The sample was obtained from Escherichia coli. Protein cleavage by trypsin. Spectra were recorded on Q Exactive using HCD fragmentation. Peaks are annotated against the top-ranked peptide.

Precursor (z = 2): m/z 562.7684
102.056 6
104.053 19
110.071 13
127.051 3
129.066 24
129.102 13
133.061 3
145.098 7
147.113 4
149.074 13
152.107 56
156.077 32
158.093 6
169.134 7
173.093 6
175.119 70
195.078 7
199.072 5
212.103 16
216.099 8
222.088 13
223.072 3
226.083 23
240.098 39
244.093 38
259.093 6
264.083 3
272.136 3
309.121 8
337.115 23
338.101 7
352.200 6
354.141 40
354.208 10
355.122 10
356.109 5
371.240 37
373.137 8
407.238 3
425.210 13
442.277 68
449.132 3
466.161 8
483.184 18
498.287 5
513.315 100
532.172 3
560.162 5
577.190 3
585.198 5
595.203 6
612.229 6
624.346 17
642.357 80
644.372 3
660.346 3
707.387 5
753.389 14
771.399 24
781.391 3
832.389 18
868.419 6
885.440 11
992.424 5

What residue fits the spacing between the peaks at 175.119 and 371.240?
The gap comes to 196.121. The residue that fits is lysine (K) with crotonylation, residue mass 196.121.

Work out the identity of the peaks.
y4 at 513.315, y5 at 642.357, y1 at 175.119, y3 at 442.277, b3 at 354.141, b2 at 240.098, int(NE) at 244.093, y2 at 371.240, y6 at 771.399, b3-NH3 at 337.115, int(NE-H2O) at 226.083, b4 at 483.184, y5-H2O at 624.346, a2 at 212.103, y6-H2O at 753.389, b2-H2O at 222.088, y7 at 885.440, int(NEE) at 373.137, b4-NH3 at 466.161, int(NE-CO) at 216.099, y1-NH3 at 158.093, y7-NH3 at 868.419, b5-NH3 at 595.203, immonium E at 102.056, b5 at 612.229, int(EE) at 259.093, b2-NH3 at 223.072

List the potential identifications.
[-17.0265]-QQNEEAAK[+68.0262]R [very high, 99%]

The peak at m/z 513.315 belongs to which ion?
m/z 513.315 = y4; the last 4 residues (AAKR), charge 1+.

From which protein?
Dihydrolipoyllysine-residue acetyltransferase component of pyruvate dehydrogenase complex (aceF, P06959), residues 443 to 451.